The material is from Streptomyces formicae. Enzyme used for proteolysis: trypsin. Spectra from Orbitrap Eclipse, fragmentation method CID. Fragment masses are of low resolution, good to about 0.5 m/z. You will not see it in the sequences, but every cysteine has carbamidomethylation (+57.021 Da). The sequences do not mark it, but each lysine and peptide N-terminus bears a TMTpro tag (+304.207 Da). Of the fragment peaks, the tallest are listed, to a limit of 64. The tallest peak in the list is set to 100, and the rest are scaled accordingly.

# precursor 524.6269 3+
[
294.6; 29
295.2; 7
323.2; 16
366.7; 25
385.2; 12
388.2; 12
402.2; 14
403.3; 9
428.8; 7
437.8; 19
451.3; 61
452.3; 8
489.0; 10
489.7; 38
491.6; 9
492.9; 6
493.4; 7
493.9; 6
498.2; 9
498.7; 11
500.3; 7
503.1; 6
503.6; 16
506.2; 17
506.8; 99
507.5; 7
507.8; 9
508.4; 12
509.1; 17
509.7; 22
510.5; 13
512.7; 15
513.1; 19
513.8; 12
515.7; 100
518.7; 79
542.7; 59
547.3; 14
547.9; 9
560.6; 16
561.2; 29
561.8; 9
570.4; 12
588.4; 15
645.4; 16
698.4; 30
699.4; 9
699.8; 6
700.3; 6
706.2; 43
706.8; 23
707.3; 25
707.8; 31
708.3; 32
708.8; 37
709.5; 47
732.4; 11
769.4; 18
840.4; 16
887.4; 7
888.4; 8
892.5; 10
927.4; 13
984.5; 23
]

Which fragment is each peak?
y1 +K	451.3
y2 +H	588.4
y3 +G	645.4
y3 2+	323.2
y4 +S	732.4
y4 2+	366.7
y5 2+ +A	402.2
y6 2+ +A	437.8
b3 +TYE	698.4
b4 +A	769.4
b4 2+	385.2
b5 +A	840.4
b6 +S	927.4
b7 +G	984.5
b7 2+	492.9
b8 2+ +H	561.2
y2-H2O	570.4
y6-H2O 2+	428.8
prec-H2O 3+	518.7
y1 iso1	452.3
b3 iso1	699.4

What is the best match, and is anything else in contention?
TYEAASGHK [confident, 99%]

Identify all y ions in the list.
y1, y2, y3, y4, y5 and y6.

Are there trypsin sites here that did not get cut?
There are none.

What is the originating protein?
Phospho-2-dehydro-3-deoxyheptonate aldolase (KY5_2099c, A0A291Q6K7), residues 394 to 402.